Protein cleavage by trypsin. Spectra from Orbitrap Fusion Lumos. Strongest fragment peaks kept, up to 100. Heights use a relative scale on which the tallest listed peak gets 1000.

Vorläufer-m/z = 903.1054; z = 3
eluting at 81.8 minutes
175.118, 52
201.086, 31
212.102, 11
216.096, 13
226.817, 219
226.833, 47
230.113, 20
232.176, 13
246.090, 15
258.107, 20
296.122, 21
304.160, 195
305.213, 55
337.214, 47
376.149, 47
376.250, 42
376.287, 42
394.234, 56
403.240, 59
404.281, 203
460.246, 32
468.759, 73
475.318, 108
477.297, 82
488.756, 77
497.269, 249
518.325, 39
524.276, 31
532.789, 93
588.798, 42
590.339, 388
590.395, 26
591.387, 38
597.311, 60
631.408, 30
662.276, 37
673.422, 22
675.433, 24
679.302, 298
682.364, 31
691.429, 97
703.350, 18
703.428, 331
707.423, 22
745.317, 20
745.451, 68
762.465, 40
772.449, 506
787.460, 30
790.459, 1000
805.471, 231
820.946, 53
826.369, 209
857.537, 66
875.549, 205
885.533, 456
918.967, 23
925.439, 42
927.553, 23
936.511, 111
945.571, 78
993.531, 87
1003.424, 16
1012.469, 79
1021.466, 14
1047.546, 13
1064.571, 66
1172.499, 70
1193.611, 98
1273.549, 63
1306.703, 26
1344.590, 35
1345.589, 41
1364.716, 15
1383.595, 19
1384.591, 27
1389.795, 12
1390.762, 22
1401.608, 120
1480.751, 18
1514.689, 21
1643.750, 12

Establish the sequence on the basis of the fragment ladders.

The 3+ precursor ion, m/z 903.1054, has neutral mass 2706.294 Da.

y ions read from the C-terminal end; the starting point is water plus a proton (19.018):
y1 175.118: +156.100 = R
y2 304.160: +129.042 = E
y ion 679.302: +375.142 = residues left unassigned
y ion 826.369: +147.067 = F
y ion 925.439: +99.070 = V
y ion 1012.469: +87.030 = S
y ion 1172.499: +160.030 = C(+57.02)
y ion 1273.549: +101.050 = T
y ion 1344.590: +71.041 = A
y ion 1401.608: +57.018 = G
y ion 1514.689: +113.081 = L/I
Subtracting the last y ion from MH+: 1192.61 = residues left unassigned

b ions in order from the N-terminus, measured from a proton (1.007):
b1 376.250: +375.243 = A with the terminal +304.21
b2 477.297: +101.047 = T
b4 691.429: +214.132 = tentatively L/I + T, order unknown
b5 805.471: +114.042 = N
b6 936.511: +131.040 = M
b7 993.531: +57.020 = G
b8 1064.571: +71.040 = A
b9 1193.611: +129.040 = E
b10 1306.703: +113.092 = L/I

These steps get as far as [+304.2071]-AT[gap 214.132]NMGAELGATC[+57.0215]SVF[gap 375.142]ER, leaving the gaps open. L = Leu or Ile.

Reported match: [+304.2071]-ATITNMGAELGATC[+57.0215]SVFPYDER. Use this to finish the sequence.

214.132: IT, 214.132 by calculation
375.142: PYD, 375.143 by calculation
Its calculated mass is 2706.295 Da, and the precursor gives 2706.294.

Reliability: near certain, 99%
Fragment ions:
175.118  y_1
212.102  internal-GAT-H2O
230.113  internal-GAT
258.107  internal-GAE
304.160  y_2
305.213  whole tag
376.149  internal-PYD
376.250  b_1
477.297  b_2
662.276  y_5-NH3
673.422  b_4-H2O
679.302  y_5
691.429  b_4
787.460  b_5-H2O
805.471  b_5
826.369  y_6
925.439  y_7
936.511  b_6
993.531  b_7
1012.469  y_8
1047.546  b_8-NH3
1064.571  b_8
1172.499  y_9
1193.611  b_9
1273.549  y_10
1306.703  b_10
1344.590  y_11
1345.589  y_11 13C
1383.595  y_12-H2O
1384.591  y_12-NH3
1401.608  y_12
1514.689  y_13